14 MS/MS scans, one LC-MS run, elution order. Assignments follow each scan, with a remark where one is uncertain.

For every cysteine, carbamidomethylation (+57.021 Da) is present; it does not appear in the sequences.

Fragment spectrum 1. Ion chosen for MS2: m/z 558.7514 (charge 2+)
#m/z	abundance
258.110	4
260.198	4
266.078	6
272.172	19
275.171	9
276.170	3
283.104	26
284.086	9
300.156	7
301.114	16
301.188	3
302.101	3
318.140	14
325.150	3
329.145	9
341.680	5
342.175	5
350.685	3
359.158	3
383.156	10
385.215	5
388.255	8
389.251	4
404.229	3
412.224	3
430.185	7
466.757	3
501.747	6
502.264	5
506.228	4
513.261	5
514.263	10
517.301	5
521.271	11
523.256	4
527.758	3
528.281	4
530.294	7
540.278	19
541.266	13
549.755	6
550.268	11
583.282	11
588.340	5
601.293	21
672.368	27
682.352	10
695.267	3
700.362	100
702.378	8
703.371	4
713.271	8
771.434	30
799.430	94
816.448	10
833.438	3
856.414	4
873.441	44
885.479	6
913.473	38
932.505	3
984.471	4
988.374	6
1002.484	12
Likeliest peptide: unassigned
Precursor neutral mass: 1115.488 Da

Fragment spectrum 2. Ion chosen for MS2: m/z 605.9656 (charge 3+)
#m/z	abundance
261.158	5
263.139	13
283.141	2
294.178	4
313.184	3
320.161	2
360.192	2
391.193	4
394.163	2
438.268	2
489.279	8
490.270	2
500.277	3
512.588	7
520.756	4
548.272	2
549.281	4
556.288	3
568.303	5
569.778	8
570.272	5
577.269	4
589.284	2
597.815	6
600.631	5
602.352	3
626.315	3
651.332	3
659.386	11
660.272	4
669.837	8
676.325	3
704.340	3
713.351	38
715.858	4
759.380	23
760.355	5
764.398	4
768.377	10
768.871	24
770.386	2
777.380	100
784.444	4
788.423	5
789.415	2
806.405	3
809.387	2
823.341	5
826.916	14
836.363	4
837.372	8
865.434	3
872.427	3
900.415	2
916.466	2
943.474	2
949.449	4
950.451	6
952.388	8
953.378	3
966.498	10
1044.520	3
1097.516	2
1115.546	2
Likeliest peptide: YVQSSIAEQEGLSQVR, carrying a sodium ion in place of a proton (+21.982 Da) at an undetermined site (strong, 90%)
Precursor neutral mass: 1814.875 Da
What each peak is: [(489.279, "y4"), (659.386, "y6 +GL"), (788.423, "y7 +E"), (569.778, "y10++ +AE(na)Q"), (626.315, "y11++ +I"), (669.837, "y12++ +S"), (713.351, "y13++ +S"), (777.380, "y14++ +Q"), (826.916, "y15++ +V"), (263.139, "b2 +YV"), (391.193, "b3 +Q"), (900.415, "b8"), (704.340, "y13-H2O++"), (768.377, "y14-H2O++"), (768.871, "y14-NH3++")]

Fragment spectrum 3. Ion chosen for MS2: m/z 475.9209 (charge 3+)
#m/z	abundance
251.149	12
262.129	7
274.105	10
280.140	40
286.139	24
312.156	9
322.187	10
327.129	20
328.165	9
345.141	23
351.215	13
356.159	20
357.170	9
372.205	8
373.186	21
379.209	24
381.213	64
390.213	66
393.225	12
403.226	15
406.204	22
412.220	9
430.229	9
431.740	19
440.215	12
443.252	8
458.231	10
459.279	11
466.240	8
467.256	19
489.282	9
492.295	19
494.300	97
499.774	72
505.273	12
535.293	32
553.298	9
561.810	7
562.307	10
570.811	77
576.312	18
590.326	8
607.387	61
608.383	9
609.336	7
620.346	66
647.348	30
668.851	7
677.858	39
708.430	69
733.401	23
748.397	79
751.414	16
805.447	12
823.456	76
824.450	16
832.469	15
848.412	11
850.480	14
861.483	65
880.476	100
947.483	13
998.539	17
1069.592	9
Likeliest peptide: not identified
Precursor neutral mass: 1424.741 Da

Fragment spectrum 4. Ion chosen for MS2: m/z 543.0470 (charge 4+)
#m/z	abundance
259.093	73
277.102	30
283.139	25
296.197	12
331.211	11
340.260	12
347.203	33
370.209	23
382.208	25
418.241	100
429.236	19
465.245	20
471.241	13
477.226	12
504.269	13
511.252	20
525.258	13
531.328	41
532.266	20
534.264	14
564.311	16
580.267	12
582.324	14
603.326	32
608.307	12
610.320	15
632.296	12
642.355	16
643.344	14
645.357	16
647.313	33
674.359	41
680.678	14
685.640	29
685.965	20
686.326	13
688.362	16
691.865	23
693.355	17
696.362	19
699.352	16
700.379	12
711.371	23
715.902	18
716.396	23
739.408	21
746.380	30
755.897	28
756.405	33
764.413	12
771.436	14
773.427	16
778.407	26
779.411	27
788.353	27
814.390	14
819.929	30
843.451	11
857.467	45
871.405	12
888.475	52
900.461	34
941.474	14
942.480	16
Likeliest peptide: LQIEKDALARN(deam)EQQLATAR (moderate, 80%)
Precursor neutral mass: 2168.159 Da
What each peak is: [(347.203, "y3 +TAR"), (418.241, "y4 +A"), (531.328, "y5 +L"), (779.411, "y14++"), (843.451, "y15++ +K"), (643.344, "y17+++ +IE"), (691.865, "b12++"), (755.897, "b13++ +Q"), (504.269, "b13+++"), (819.929, "b14++ +Q"), (642.355, "y6-NH3"), (370.209, "QQL internal"), (756.405, "b13++ isotope")]

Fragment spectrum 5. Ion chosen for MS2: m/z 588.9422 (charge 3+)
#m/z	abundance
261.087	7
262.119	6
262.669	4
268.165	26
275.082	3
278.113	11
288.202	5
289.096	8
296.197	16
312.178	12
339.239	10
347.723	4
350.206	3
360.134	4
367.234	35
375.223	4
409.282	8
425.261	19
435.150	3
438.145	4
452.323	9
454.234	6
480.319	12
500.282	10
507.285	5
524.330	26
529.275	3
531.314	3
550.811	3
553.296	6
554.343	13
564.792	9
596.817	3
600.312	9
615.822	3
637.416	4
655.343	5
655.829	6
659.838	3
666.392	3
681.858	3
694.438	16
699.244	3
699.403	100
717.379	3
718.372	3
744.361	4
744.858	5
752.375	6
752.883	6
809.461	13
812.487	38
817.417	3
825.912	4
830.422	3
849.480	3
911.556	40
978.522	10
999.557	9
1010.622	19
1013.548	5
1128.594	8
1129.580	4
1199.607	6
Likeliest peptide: YNCQAN(deam)GFDGIVLHR (very strong, 99%)
Mods: deamidation on N6; Molecular formula: C76H113N23O24S; Precursor neutral mass: 1763.805 Da
What each peak is: [(312.178, "y2 +HR"), (425.261, "y3 +L"), (524.330, "y4 +V"), (262.669, "y4++"), (637.416, "y5 +I"), (694.438, "y6 +G"), (347.723, "y6++"), (809.461, "y7 +D"), (1013.548, "y9 +GF"), (507.285, "y9++"), (1128.594, "y10 +N(deam)"), (564.792, "y10++"), (1199.607, "y11 +A"), (600.312, "y11++"), (744.361, "y13++ +CQ"), (278.113, "b2 +YN"), (438.145, "b3 +C"), (655.343, "y12-H2O++"), (655.829, "y12-NH3++"), (261.087, "b2-NH3"), (360.134, "CQA internal"), (435.150, "N(deam)GFD internal"), (744.858, "y13++ isotope")]

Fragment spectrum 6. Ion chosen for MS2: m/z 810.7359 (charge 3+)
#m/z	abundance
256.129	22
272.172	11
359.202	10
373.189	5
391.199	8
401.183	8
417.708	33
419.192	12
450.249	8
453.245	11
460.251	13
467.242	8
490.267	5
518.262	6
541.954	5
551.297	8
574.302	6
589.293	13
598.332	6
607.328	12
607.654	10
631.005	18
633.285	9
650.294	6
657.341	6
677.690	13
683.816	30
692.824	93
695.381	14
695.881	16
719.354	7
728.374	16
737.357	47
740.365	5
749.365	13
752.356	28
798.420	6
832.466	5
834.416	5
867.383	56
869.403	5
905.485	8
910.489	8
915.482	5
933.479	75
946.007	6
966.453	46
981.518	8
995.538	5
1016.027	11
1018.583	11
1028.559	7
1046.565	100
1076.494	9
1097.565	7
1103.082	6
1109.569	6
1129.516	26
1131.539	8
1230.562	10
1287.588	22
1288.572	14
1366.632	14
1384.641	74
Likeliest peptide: LAAGHTGEPVLPGTYVDYETSPR (very strong, 99%)
Mods: none; Molecular formula: C108H164N28O36; Precursor neutral mass: 2429.186 Da
What each peak is: [(272.172, "y2 +PR"), (359.202, "y3 +S"), (460.251, "y4 +T"), (589.293, "y5 +E"), (752.356, "y6 +Y"), (867.383, "y7 +D"), (966.453, "y8 +V"), (1129.516, "y9 +Y"), (1230.562, "y10 +T"), (1287.588, "y11 +G"), (1384.641, "y12 +P"), (692.824, "y12++"), (749.365, "y13++ +L"), (450.249, "b5"), (551.297, "b6 +T"), (737.357, "b8 +GE"), (834.416, "b9 +P"), (417.708, "b9++"), (933.479, "b10 +V"), (467.242, "b10++"), (1046.565, "b11 +L"), (1366.632, "y12-H2O"), (683.816, "y12-H2O++"), (740.365, "y13-H2O++"), (719.354, "b8-H2O"), (1028.559, "b11-H2O"), (905.485, "a10"), (256.129, "PGT internal"), (419.192, "PGTY internal"), (518.262, "PGTYV internal"), (633.285, "PGTYVD internal")]

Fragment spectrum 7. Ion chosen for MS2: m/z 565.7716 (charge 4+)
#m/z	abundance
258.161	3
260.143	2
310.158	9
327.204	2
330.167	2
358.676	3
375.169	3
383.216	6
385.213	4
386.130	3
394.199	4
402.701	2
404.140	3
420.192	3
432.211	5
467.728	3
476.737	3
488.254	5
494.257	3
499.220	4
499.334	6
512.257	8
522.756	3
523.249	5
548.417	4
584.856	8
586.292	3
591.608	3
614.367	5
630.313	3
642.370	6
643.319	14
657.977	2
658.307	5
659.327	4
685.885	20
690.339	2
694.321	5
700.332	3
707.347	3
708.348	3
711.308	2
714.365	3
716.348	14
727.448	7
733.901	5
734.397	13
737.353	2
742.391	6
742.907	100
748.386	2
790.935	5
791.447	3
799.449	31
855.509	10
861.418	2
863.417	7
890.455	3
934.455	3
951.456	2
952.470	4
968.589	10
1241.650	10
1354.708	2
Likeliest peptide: MKDLPDSGK(bio)QAFGFEAHR (strong, 90%)
Mods: biotinylation on K9; Molecular formula: C99H150N28O29S2; Organism: Myxococcus xanthus; Precursor neutral mass: 2259.057 Da
What each peak is: [(383.216, "y3 +AHR"), (512.257, "y4 +E"), (659.327, "y5 +F"), (330.167, "y5++"), (716.348, "y6 +G"), (358.676, "y6++"), (863.417, "y7 +F"), (432.211, "y7++"), (934.455, "y8 +A"), (467.728, "y8++"), (737.353, "y11++ +GK(bio)Q"), (591.608, "y14+++ +PDS"), (260.143, "b2 +MK"), (375.169, "b3 +D"), (488.254, "b4 +L"), (700.332, "b6 +PD"), (522.756, "y9-H2O++"), (523.249, "y9-NH3++")]

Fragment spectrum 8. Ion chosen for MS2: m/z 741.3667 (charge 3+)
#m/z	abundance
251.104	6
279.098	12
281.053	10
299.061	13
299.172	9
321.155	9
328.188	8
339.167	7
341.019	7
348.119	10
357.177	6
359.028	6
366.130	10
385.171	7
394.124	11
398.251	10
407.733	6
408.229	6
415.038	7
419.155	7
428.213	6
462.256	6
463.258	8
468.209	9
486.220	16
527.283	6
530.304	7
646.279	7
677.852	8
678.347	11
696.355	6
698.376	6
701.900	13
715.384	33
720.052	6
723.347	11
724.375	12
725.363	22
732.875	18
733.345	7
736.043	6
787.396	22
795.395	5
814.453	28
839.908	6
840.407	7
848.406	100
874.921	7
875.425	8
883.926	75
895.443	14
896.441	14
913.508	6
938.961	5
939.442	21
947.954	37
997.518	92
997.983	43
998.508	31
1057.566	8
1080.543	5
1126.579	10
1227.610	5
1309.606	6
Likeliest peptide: VEVQAPEDFQGSVVGQLNQR with a sodium ion in place of a proton (+21.982 Da); the site is not settled (weak, 40%)
Precursor neutral mass: 2221.078 Da
What each peak is: [(530.304, "y4"), (715.384, "y6 +GQ"), (814.453, "y7 +V"), (407.733, "y7++"), (1057.566, "y10 +GSV"), (724.375, "y13++ +DFQ"), (848.406, "y15++ +PE(na)"), (883.926, "y16++ +A"), (947.954, "y17++ +Q"), (328.188, "b3 +VEV"), (527.283, "b5 +QA"), (874.921, "y16-H2O++"), (939.442, "y17-NH3++"), (299.172, "VQA internal"), (339.167, "EVQ-H2O internal"), (357.177, "EVQ internal"), (428.213, "EVQA internal"), (875.425, "y16-H2O++ isotope")]

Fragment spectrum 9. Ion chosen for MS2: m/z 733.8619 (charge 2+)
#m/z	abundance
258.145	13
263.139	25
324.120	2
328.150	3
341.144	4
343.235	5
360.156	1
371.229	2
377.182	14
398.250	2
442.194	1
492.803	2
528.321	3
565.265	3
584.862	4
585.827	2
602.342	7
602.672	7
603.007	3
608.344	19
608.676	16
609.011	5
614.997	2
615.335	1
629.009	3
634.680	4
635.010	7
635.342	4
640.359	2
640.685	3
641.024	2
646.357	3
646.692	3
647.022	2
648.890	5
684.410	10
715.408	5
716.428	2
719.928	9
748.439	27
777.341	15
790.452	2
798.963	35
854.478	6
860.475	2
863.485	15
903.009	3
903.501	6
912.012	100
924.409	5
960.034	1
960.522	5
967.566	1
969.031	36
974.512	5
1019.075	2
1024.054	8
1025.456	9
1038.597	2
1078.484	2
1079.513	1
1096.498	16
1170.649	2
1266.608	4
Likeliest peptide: SLGIATFPDSAMEK (strong, 90%)
Mods: none; Molecular formula: C64H103N15O22S; Organism: Myxococcus xanthus; Precursor neutral mass: 1465.709 Da
What each peak is: [(565.265, "y5"), (777.341, "y7 +PD"), (924.409, "y8 +F"), (1025.456, "y9 +T"), (1096.498, "y10 +A"), (1266.608, "y12 +GI"), (258.145, "b3 +SLG"), (371.229, "b4 +I"), (1078.484, "y10-H2O"), (343.235, "a4")]

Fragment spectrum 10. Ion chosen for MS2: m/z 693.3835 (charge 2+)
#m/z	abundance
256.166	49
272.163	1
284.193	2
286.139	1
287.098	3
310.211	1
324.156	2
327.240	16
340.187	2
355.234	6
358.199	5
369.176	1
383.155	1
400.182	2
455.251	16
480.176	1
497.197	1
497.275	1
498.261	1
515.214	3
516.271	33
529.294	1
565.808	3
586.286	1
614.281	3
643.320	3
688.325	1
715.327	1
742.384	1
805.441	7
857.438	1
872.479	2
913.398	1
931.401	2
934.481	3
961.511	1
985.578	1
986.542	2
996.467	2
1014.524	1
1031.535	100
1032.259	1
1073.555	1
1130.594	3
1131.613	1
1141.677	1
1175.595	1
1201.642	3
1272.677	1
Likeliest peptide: IAAVPEIYK(bio)R (strong, 85%)
Mods: biotinylation on K9; Molecular formula: C64H104N16O16S; Organism: Myxococcus xanthus; Precursor neutral mass: 1384.752 Da
What each peak is: [(529.294, "y2 +K(bio)R"), (805.441, "y4 +IY"), (934.481, "y5 +E"), (1031.535, "y6 +P"), (516.271, "y6++"), (1130.594, "y7 +V"), (565.808, "y7++"), (1201.642, "y8 +A"), (1272.677, "y9 +A"), (256.166, "b3 +IAA"), (355.234, "b4 +V"), (327.240, "a4"), (340.187, "PEI internal")]

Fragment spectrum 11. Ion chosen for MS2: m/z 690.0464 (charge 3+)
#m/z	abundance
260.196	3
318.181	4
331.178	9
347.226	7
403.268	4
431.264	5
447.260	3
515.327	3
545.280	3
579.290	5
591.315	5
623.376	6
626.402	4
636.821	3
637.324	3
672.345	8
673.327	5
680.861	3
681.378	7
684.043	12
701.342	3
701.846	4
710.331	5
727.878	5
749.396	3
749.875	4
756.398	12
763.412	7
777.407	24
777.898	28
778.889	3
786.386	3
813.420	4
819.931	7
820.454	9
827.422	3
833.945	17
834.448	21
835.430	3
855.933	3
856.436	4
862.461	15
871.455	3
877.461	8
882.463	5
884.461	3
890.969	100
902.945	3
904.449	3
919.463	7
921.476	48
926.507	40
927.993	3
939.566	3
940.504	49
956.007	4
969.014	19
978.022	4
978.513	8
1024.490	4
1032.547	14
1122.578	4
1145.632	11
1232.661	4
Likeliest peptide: ILSASRPGGARDEGSVLGGVGL (very strong, 98%)
Mods: none; Molecular formula: C87H150N28O30; Organism: Myxococcus xanthus; Precursor neutral mass: 2067.117 Da
What each peak is: [(515.327, "y6"), (672.345, "y15++"), (921.476, "y20++"), (978.022, "y21++ +L"), (591.315, "b12++"), (727.878, "b15++ +EGS"), (777.407, "b16++ +V"), (833.945, "b17++ +L"), (862.461, "b18++ +G"), (890.969, "b19++ +G"), (940.504, "b20++ +V"), (969.014, "b21++ +G"), (882.463, "b19-NH3++"), (684.043, "p-H2O+++"), (834.448, "b17++ isotope")]

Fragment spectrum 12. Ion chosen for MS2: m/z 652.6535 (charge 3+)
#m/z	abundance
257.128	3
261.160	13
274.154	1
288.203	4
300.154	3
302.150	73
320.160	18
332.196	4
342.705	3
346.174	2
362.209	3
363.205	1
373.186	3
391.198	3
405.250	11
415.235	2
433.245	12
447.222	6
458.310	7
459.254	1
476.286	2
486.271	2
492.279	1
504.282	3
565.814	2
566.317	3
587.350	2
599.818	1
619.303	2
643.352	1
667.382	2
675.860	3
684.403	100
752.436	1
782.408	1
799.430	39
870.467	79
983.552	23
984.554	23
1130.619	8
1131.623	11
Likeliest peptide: FVDEDPGMEALAVHINAK (weak, 45%)
Precursor neutral mass: 1954.939 Da
What each peak is: [(332.196, "y3 +NAK"), (752.436, "y7"), (675.860, "y13++")]

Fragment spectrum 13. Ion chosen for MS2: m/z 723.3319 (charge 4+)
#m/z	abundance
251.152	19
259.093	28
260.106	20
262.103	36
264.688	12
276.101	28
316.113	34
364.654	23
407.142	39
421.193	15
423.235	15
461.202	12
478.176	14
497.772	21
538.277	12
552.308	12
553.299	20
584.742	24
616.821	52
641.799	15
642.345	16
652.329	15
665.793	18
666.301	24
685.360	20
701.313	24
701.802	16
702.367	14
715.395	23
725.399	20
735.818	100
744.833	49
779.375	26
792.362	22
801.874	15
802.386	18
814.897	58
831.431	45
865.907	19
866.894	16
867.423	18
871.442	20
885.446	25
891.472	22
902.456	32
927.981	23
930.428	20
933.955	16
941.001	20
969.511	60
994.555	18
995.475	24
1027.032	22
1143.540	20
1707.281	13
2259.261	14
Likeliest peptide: M(ox)QMALESVDHTAASIEEEAEKIQANE (weak, 55%); MQM(ox)ALESVDHTAASIEEEAEKIQANE (weak, 45%)
Precursor neutral mass: 2889.298 Da
What each peak is (first sequence): [(262.103, "y2 +NE"), (461.202, "y4 +QA"), (702.367, "y6 +KI"), (831.431, "y7 +E"), (902.456, "y8 +A"), (276.101, "b2 +M(ox)Q"), (407.142, "b3 +M"), (478.176, "b4 +A"), (665.793, "b12++"), (701.313, "b13++ +A"), (744.833, "b14++ +S"), (865.907, "b16++ +IE"), (930.428, "b17++ +E"), (316.113, "y3-NH3"), (685.360, "y6-NH3"), (885.446, "y8-NH3"), (735.818, "b14-H2O++"), (792.362, "b15-H2O++"), (666.301, "b12++ isotope")]

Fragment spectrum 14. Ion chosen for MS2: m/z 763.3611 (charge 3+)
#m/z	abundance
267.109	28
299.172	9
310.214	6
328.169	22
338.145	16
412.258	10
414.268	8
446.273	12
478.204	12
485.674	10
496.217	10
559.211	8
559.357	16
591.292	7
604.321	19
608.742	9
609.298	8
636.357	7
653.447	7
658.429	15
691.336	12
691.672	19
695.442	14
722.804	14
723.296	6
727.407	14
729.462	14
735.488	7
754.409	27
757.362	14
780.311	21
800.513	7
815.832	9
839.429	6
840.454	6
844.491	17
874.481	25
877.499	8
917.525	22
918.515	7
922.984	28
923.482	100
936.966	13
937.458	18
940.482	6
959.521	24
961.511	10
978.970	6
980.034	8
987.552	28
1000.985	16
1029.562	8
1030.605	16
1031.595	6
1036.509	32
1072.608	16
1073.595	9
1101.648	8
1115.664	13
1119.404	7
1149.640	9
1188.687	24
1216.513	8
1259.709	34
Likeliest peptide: SEAGAAQSTEFVLDDAVITLGR plus a calcium ion in place of two protons (+37.947 Da), site not determined (weak, 40%)
Precursor neutral mass: 2287.061 Da
What each peak is: [(446.273, "y4"), (559.357, "y5 +I"), (658.429, "y6 +V"), (729.462, "y7 +A"), (844.491, "y8 +D"), (959.521, "y9 +D"), (1072.608, "y10 +L"), (936.966, "y17++"), (1000.985, "y19++ +GA"), (1036.509, "y20++ +A"), (691.336, "y20+++"), (757.362, "p-H2O+++"), (691.672, "y20+++ isotope")]

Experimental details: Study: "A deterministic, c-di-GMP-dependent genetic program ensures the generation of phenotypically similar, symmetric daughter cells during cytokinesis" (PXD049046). The biological source of the sample is Myxococcus xanthus. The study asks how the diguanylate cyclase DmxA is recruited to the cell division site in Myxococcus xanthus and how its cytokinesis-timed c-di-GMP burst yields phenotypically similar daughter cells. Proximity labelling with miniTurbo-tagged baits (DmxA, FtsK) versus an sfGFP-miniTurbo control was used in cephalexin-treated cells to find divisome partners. Conditions of this sample: material: cells; treatment: biotin 100 µM and cephalexin 35 µg/ml; time: 4 h; medium: 1% CTT liquid medium; extract: streptavidin enrichment of biotinylated proteins, on-bead tryptic digest. Enzyme: trypsin. Mass spectrometer Orbitrap Exploris 480, fragmentation HCD.